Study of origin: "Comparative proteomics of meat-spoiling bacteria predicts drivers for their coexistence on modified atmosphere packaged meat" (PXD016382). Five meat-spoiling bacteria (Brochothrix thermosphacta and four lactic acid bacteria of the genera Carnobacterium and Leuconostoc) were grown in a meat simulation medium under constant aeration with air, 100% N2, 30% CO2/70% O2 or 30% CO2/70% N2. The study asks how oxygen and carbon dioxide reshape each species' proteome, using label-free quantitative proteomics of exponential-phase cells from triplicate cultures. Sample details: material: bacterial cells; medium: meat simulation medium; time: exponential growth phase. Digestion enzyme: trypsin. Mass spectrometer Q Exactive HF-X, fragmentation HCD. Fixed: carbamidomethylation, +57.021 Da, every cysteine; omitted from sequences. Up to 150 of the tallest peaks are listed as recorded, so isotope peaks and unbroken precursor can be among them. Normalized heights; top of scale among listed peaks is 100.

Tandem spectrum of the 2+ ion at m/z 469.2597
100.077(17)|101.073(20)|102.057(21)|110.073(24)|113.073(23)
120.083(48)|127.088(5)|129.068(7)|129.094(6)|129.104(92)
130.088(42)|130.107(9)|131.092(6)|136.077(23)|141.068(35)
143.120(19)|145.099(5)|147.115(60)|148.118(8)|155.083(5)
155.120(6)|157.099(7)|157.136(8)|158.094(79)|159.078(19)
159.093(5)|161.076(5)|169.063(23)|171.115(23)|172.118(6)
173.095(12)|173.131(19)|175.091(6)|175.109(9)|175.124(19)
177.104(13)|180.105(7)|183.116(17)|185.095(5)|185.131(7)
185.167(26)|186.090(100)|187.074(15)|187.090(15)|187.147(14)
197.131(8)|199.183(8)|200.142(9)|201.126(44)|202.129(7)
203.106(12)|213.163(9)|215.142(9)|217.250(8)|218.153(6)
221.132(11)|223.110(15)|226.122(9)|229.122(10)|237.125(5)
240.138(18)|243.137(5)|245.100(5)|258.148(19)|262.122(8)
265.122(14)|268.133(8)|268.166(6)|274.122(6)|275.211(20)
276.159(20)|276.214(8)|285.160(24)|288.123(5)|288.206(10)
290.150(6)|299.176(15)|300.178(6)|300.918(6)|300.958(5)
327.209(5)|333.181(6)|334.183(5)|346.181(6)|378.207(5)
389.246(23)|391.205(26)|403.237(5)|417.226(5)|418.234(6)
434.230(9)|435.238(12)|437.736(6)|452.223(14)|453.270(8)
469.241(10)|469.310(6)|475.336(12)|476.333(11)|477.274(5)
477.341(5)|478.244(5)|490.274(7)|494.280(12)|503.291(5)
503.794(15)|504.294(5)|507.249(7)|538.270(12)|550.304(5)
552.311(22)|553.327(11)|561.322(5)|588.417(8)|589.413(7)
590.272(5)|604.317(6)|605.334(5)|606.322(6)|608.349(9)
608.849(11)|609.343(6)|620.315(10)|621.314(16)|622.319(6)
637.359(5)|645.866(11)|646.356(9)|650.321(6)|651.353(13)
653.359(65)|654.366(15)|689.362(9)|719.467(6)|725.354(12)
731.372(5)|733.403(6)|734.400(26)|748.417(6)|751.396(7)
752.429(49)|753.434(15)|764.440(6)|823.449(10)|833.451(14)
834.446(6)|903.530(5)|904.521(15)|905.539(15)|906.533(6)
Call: NAVTYLEK, 99%
Chemical formula: C42H68N10O14
Precursor error: +14.1 ppm
Matched intensity: 36%
Bond coverage: 6 of 7
Taxon: Carnobacterium maltaromaticum
Stretches of unproven order: N1-A2
Annotation:
147.115 y1
276.159 y2
389.246 y3
552.311 y4
653.359 y5
752.429 y6
186.090 b2
285.160 b3
129.104 y1-H2O
130.088 y1-NH3
258.148 y2-H2O
403.237 y7-H2O 2+
169.063 b2-NH3
268.133 b3-NH3
158.094 a2
378.207 int(TYL)
477.274 int(VTYL)
507.249 int(TYLE)
102.057 imm(E)
136.077 imm(Y)
130.107 y1-H2O isotope
131.092 y1-NH3 isotope
148.118 y1 isotope
654.366 y5 isotope
753.434 y6 isotope
Further peaks fit a co-eluting peptide: TTIWTGEK/2 at m/z 468.25, with b2 203.106, y3 333.181, y4 434.230, y5 620.315, y6 733.403, y7 834.446